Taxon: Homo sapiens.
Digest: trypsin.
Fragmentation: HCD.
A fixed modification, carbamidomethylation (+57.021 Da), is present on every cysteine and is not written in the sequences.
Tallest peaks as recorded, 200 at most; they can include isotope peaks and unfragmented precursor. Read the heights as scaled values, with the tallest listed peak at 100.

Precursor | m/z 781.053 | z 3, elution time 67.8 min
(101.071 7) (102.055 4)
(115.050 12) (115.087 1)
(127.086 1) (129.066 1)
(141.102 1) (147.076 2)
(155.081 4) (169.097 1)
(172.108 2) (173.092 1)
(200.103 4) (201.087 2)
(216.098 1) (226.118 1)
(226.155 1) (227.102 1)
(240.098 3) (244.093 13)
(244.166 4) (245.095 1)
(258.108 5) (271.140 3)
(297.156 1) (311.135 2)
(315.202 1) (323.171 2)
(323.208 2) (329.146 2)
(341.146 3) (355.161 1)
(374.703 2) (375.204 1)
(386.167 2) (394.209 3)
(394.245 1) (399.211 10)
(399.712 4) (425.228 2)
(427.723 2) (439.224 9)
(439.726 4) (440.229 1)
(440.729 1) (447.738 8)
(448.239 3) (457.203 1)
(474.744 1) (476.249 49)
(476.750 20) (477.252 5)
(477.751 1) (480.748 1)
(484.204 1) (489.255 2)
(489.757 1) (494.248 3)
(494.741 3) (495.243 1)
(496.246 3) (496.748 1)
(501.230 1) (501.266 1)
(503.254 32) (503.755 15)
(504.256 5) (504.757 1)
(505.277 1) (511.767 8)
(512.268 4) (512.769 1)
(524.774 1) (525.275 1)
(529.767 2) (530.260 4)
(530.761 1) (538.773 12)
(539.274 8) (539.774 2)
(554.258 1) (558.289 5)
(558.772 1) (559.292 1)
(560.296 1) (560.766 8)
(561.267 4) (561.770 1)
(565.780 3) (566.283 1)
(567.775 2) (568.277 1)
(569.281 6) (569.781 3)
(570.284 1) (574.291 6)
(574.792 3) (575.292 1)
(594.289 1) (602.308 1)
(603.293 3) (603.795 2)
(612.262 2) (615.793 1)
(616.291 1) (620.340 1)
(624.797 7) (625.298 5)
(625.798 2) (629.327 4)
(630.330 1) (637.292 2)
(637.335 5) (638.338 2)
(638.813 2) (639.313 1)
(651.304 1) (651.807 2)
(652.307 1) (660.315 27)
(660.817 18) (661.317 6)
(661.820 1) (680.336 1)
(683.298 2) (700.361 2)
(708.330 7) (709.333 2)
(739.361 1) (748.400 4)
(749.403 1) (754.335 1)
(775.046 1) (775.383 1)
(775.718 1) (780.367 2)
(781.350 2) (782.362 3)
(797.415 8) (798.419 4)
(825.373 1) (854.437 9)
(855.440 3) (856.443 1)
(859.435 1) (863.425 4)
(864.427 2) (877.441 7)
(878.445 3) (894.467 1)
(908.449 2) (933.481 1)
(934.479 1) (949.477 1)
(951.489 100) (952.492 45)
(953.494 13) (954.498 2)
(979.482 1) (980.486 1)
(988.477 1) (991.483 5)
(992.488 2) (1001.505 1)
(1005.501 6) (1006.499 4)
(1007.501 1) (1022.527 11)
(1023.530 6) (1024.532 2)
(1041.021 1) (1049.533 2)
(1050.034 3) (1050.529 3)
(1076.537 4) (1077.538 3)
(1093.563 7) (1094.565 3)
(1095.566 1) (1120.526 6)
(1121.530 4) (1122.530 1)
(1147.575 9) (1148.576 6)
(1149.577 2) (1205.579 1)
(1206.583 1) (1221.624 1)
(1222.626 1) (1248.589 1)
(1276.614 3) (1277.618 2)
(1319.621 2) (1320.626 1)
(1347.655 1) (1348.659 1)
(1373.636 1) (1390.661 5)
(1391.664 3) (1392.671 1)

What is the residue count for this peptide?
Its length is 24 residues.

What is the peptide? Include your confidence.
[Carbamyl]-AEPPKAPEQEQAAPGPAAGGEAPK, 99%

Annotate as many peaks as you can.
244.17 → y2
315.20 → y3
501.27 → y5
558.29 → y6
629.33 → y7
700.36 → y8
797.42 → y9
399.21 → y9^2+
854.44 → y10
427.72 → y10^2+
951.49 → y11
476.25 → y11^2+
1022.53 → y12
511.77 → y12^2+
1093.56 → y13
1221.62 → y14
1049.53 → y22^2+
115.05 → b1
244.09 → b2
341.15 → b3
637.34 → b6
863.43 → b8
991.48 → b9
496.25 → b9^2+
1120.53 → b10
560.77 → b10^2+
1248.59 → b11
624.80 → b11^2+
1319.62 → b12
660.32 → b12^2+
1390.66 → b13
226.16 → y2-H2O
933.48 → y11-H2O
1005.50 → y12-NH3
503.25 → y12-NH3^2+
1076.54 → y13-NH3
538.77 → y13-NH3^2+
602.31 → y14-H2O^2+
1041.02 → y22-NH3^2+
615.79 → b11-H2O^2+
651.30 → b12-H2O^2+
651.81 → b12-NH3^2+
1373.64 → b13-NH3
216.10 → a2
775.05 → prec-H2O^3+
127.09 → int PG-CO
129.07 → int AG
141.10 → int AP-CO
155.08 → int PG
169.10 → int AP
172.11 → int QA-CO
173.09 → int EA-CO
200.10 → int QA
201.09 → int EA
226.12 → int APG
227.10 → int EP
240.10 → int EQ-H2O
258.11 → int EQ
271.14 → int QAA
297.16 → int AAPG
311.14 → int EQA-H2O
323.17 → int APGP
323.21 → int PPK
329.15 → int EQA
355.16 → int PEQ
386.17 → int QEQ
394.21 → int PGPAA
394.25 → int PPKA
457.20 → int QEQA
484.20 → int PEQE
612.26 → int PEQEQ
620.34 → int PPKAPE
683.30 → int PEQEQA
101.07 → imm(Q)
102.06 → imm(E)
245.10 → b2 M+1
399.71 → y9^2+ M+1
476.75 → y11^2+ M+1
477.25 → y11^2+ M+2
477.75 → y11^2+ M+3
496.75 → b9^2+ M+1
503.76 → y12-NH3^2+ M+1
504.26 → y12-NH3^2+ M+2
504.76 → y12-NH3^2+ M+3
512.27 → y12^2+ M+1
512.77 → y12^2+ M+2
539.27 → y13-NH3^2+ M+1
539.77 → y13-NH3^2+ M+2
559.29 → y6 M+1
561.27 → b10^2+ M+1
561.77 → b10^2+ M+2
616.29 → b11-H2O^2+ M+1
625.30 → b11^2+ M+1
625.80 → b11^2+ M+2
630.33 → y7 M+1
638.34 → b6 M+1
652.31 → b12-NH3^2+ M+1
660.82 → b12^2+ M+1
661.32 → b12^2+ M+2
661.82 → b12^2+ M+3
775.38 → prec-H2O^3+ M+1
775.72 → prec-H2O^3+ M+2
798.42 → y9 M+1
855.44 → y10 M+1
856.44 → y10 M+2
864.43 → b8 M+1
934.48 → y11-H2O M+1
952.49 → y11 M+1
953.49 → y11 M+2
954.50 → y11 M+3
992.49 → b9 M+1
1006.50 → y12-NH3 M+1
1007.50 → y12-NH3 M+2
1023.53 → y12 M+1
1024.53 → y12 M+2
1050.03 → y22^2+ M+1
1050.53 → y22^2+ M+2
1077.54 → y13-NH3 M+1
1094.57 → y13 M+1
1095.57 → y13 M+2
1121.53 → b10 M+1
1122.53 → b10 M+2
1222.63 → y14 M+1
1320.63 → b12 M+1
1391.66 → b13 M+1
1392.67 → b13 M+2

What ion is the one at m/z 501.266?
m/z 501.266 is due to y5, that is, the last 5 residues (GEAPK), charge 1+.

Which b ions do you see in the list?
b1, b2, b3, b6, b8, b9, b10, b11, b12 and b13.